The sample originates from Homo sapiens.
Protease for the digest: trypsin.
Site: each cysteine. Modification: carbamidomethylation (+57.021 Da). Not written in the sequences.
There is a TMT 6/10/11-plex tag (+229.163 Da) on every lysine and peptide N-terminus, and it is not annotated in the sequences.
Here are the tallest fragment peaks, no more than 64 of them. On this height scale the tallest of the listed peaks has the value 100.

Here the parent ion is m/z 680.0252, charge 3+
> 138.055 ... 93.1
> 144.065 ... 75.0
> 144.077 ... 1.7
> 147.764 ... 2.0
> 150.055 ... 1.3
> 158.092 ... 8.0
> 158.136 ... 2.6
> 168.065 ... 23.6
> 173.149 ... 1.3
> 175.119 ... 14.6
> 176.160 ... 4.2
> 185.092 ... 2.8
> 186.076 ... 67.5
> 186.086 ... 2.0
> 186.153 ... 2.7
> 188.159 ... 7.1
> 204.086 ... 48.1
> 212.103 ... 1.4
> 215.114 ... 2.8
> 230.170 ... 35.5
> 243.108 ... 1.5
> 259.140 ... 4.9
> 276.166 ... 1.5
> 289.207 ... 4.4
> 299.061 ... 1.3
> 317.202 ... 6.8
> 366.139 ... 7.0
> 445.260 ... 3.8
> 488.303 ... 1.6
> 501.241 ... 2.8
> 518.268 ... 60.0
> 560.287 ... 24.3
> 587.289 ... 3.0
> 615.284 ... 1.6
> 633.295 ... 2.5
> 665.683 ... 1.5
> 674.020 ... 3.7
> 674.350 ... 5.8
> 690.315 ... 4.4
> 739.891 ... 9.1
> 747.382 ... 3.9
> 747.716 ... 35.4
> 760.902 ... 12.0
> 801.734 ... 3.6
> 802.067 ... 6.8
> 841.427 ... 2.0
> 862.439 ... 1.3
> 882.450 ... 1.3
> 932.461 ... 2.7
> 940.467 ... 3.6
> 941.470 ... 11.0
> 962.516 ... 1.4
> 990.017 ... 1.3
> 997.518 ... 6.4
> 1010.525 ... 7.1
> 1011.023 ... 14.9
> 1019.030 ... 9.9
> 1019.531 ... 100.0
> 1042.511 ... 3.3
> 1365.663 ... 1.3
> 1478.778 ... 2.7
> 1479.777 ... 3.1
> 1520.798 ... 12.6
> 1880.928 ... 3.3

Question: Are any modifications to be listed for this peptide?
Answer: Yes, it bears deamidation on N10.

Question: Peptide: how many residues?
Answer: Length: 15 residues.

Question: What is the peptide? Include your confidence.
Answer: SQDTKTTQGN[+0.9840]GGQTR
Est. probability: 99%

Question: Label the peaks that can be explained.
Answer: 158.092 y1-NH3, 175.119 y1, 230.170 tag ion, 243.108 int. GGQ, 259.140 y2-NH3, 276.166 y2, 289.207 a1, 317.202 b1, 445.260 b2, 501.241 y5-NH3, 518.268 y5, 560.287 b3, 615.284 y6-H2O, 633.295 y6, 674.020 precursor-H2O 3+, 674.350 precursor-NH3 3+, 690.315 y7, 739.891 y12 2+, 760.902 b10 2+, 1019.531 precursor 2+, 1478.778 y12, 1479.777 y12 isotope, 1520.798 b10

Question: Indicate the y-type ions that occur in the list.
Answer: y1, y2, y5, y6, y7 and y12.

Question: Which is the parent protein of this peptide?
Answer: Alpha-N-acetylgalactosaminide alpha-2,6-sialyltransferase 1 (ST6GALNAC1, Q9NSC7), residues 158 to 172.